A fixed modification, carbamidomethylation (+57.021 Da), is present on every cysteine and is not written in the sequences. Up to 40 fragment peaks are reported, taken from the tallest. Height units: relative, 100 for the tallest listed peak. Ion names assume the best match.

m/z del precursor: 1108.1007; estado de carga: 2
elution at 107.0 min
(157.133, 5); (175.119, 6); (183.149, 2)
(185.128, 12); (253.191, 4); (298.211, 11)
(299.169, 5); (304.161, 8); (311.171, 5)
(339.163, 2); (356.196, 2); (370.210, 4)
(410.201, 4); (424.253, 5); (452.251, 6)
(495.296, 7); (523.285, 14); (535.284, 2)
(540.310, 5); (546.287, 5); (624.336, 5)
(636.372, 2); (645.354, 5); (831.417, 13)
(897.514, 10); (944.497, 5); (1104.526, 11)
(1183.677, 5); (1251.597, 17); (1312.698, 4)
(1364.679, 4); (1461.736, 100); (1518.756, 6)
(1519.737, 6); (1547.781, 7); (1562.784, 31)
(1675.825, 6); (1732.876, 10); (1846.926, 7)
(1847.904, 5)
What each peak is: a2 at 157.133; y1 at 175.119; b2 at 185.128; b3 at 298.211; internal LAN at 299.169; y2 at 304.161; internal ALAN at 370.210; b6-NH3 at 523.285; b6 at 540.310; y4 at 546.287; b7-NH3 at 636.372; y5 at 645.354; y7 at 831.417; y8 at 944.497; y9 at 1104.526; y10 at 1251.597; y11 at 1364.679; y12 at 1461.736; y13 at 1562.784; y15 at 1732.876; y16 at 1846.926
Assignment: LALANGLTPIFCIGEVLEER (prob. 90%)
Modifications: only the fixed ones
Formula: C99H163N25O30S
Theoretical neutral mass: 2214.1718 Da
Matched intensity: 75%
Backbone bonds with an ion: 16 of 19

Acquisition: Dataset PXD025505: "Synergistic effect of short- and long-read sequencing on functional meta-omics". Sample conditions: organism: human gut metagenome; material: feces; clinical group: healthy; extract: protein fraction from sequential DNA/RNA/protein extraction, in-gel tryptic digest. Protein digestion was performed with trypsin. Acquisition instrument: Q Exactive HF.